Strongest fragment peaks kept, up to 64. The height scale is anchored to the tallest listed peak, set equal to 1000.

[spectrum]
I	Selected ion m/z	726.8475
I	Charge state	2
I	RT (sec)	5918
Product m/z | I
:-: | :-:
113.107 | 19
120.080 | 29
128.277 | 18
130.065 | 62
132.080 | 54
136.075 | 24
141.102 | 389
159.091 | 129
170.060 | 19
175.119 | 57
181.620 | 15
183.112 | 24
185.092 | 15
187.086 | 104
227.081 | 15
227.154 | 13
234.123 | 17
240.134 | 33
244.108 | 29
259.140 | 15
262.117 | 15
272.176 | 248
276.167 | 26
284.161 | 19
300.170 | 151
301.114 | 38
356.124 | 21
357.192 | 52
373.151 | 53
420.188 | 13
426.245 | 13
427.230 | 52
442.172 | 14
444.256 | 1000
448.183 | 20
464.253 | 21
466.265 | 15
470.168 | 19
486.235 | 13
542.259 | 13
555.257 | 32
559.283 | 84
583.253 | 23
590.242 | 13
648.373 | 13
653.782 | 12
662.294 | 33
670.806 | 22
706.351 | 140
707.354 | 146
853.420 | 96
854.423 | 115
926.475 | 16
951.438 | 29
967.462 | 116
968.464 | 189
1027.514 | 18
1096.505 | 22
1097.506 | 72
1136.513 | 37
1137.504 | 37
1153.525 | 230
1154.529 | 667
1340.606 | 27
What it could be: {"LWGENFFDPATR": "99%"}
Mods: none
Precursor mass error: -2.0 ppm
Bonds covered: 9 of 11
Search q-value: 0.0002
Protein match: Elongation factor 2 (LOS1, Q9ASR1)
Protein positions: 244-255
Order not fixed by the main ion series: L1-W2, P9-A10
Peak annotations:
y1	175.119
y2	276.167
y4	444.256
y5	559.283
y6	706.351
y7	853.420
y8	967.462
y9	1096.505
y10	1153.525
b2	300.170
b3	357.192
b4	486.235
y2-NH3	259.140
y4-H2O	426.245
y4-NH3	427.230
y5-NH3	542.259
b5-NH3	583.253
a2	272.176
internal-NF-CO	234.123
internal-WG	244.108
internal-NF	262.117
internal-GEN	301.114
internal-WGE	373.151
internal-GENF	448.183
immonium F	120.080
immonium W	159.091

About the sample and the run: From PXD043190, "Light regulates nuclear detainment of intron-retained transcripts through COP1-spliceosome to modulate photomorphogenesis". Organism: Arabidopsis thaliana. Experimental condition: genotype: DCS3 overexpression (HA tag); treatment: immunoprecipitation bait DCS3 (HA tag). Digestion of the proteins employed trypsin. The instrument was Orbitrap Fusion, and the fragmentation method was HCD.